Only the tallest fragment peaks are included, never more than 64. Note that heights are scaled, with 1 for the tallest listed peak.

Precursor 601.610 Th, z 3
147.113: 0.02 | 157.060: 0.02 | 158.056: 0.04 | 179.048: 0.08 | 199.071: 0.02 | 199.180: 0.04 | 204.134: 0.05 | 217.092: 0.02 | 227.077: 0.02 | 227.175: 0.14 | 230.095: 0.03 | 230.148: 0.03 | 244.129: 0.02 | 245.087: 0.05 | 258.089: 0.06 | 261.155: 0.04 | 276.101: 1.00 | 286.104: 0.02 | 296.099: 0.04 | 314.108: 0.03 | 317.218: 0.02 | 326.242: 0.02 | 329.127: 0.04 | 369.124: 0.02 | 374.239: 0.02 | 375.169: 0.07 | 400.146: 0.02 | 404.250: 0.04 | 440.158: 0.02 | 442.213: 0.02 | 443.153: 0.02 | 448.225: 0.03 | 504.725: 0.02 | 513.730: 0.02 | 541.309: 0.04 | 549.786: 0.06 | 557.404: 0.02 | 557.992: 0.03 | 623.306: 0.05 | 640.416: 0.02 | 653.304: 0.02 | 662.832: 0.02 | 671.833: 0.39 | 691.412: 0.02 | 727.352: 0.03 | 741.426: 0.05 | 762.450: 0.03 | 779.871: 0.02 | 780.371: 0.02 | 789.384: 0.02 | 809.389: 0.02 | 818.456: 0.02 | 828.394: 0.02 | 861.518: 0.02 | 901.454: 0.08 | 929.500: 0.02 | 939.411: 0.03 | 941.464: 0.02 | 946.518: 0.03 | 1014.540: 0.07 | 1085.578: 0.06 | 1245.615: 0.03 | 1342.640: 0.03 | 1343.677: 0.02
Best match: (+43.01)-GGSSEPC(+57.02)ALC(+57.02)SLHSIGK
How sure: 99%
Monoisotopic mass: 1801.8087 Da
Protein's organism: Homo sapiens
Neutral mass: 1801.808 Da
Order taken from the database: G1-G2, S4-E5, S11-L12
Fragment matches: y1 (147.11); b2 (158.06); y2 (204.13); a3 (217.09); b3-H2O (227.08); b3 (245.09); b4-H2O (314.11); y3 (317.22); PC(+57.02)A internal (329.13); y4 (404.25); PC(+57.02)AL internal (442.21); b5-H2O (443.15); y5 (541.31); y11²⁺ (623.31); y12-H2O²⁺ (662.83); y12²⁺ (671.83); y13-H2O²⁺ (727.35); y7 (741.43); y14²⁺ (779.87); y14²⁺ isotope (780.37); y8 (901.45); y9 (1014.54); y10 (1085.58); y11 (1245.62)

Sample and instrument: Source species: Homo sapiens. Sample conditions: strain: NB4; material: cells; medium: RPMI-1640; method: label-free nanoLC-MS/MS, Q Exactive, Top10 HCD. Precursors were fragmented using HCD.